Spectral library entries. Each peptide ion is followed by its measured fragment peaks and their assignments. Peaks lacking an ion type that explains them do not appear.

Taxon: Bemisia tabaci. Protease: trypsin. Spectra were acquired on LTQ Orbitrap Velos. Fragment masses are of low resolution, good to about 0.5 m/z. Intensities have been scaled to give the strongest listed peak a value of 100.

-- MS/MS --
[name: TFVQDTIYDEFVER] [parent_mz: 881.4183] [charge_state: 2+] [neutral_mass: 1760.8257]
| Mass | abundance | assignment |
| :--- | :--- | :--- |
| 550.24 | 13.8 | y4 |
| 591.23 | 5.9 | b5 |
| 679.33 | 11.6 | y5 |
| 680.33 | 3.0 | y5 iso1 |
| 692.29 | 8.0 | b6 |
| 698.94 | 10.3 | y11-18^2 |
| 707.90 | 10.8 | y11^2 |
| 748.32 | 9.6 | y12-18^2 |
| 757.50 | 30.3 | y12^2 |
| 787.36 | 20.8 | b7-18 |
| 794.32 | 30.4 | y6 |
| 795.33 | 8.0 | y6 iso1 |
| 805.30 | 14.7 | b7 |
| 806.32 | 4.6 | b7 iso1 |
| 872.39 | 7.1 | precursor-18^2 |
| 939.39 | 2.8 | y7-18 |
| 950.30 | 5.6 | b8-18 |
| 957.29 | 100.0 | y7 |
| 958.31 | 28.6 | y7 iso1 |
| 968.27 | 5.8 | b8 |
| 1070.37 | 21.9 | y8 |
| 1071.34 | 9.1 | y8 iso1 |
| 1083.31 | 3.3 | b9 |
| 1171.42 | 21.5 | y9 |
| 1172.50 | 9.9 | y9 iso1 |
| 1194.54 | 5.6 | b10-18 |
| 1212.35 | 3.9 | b10 |
| 1268.42 | 4.3 | y10-18 |
| 1286.42 | 32.8 | y10 |
| 1287.43 | 11.6 | y10 iso1 |
| 1359.39 | 3.8 | b11 |
| 1414.43 | 18.0 | y11 |
| 1415.50 | 7.8 | y11 iso1 |
| 1458.42 | 3.6 | b12 |
| 1459.48 | 2.8 | b12 iso1 |
| 1513.51 | 6.5 | y12 |
| 1514.55 | 3.4 | y12 iso1 |
| 1587.58 | 2.7 | b13 |
| 1588.50 | 3.1 | b13 iso1 |
How sure: almost certain, 99%

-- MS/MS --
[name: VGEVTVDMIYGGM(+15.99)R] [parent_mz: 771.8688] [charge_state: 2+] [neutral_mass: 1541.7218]
| Mass | abundance | assignment |
| :--- | :--- | :--- |
| 286.36 | 9.3 | b3 |
| 436.41 | 43.7 | y4 |
| 437.48 | 5.9 | y4 iso1 |
| 468.34 | 22.9 | b5-18 |
| 486.41 | 7.7 | b5 |
| 557.41 | 4.8 | a6 |
| 567.29 | 18.3 | b6-18 |
| 568.35 | 5.0 | b6-18 iso1 |
| 585.32 | 15.5 | b6 |
| 599.27 | 82.5 | y5 |
| 600.38 | 22.4 | y5 iso1 |
| 629.34 | 7.1 | y11^2 |
| 682.35 | 5.8 | b7-18 |
| 700.39 | 11.9 | b7 |
| 712.34 | 35.3 | y6 |
| 762.95 | 34.1 | precursor-18^2 |
| 813.36 | 10.6 | b8-18 |
| 831.35 | 8.5 | b8 |
| 843.32 | 30.2 | y7 |
| 844.37 | 8.7 | y7 iso1 |
| 926.38 | 28.8 | b9-18 |
| 927.38 | 8.2 | b9-18 iso1 |
| 944.40 | 20.6 | b9 |
| 945.36 | 9.3 | b9 iso1 |
| 958.32 | 100.0 | y8 |
| 959.29 | 38.4 | y8 iso1 |
| 1057.31 | 42.0 | y9 |
| 1058.36 | 14.6 | y9 iso1 |
| 1089.36 | 20.9 | b10-18 |
| 1090.42 | 5.6 | b10-18 iso1 |
| 1107.38 | 16.4 | b10 |
| 1108.38 | 11.5 | b10 iso1 |
| 1146.42 | 5.3 | b11-18 |
| 1158.39 | 47.8 | y10 |
| 1159.35 | 21.8 | y10 iso1 |
| 1164.49 | 6.2 | b11 |
| 1257.46 | 9.6 | y11 |
How sure: almost certain, 99%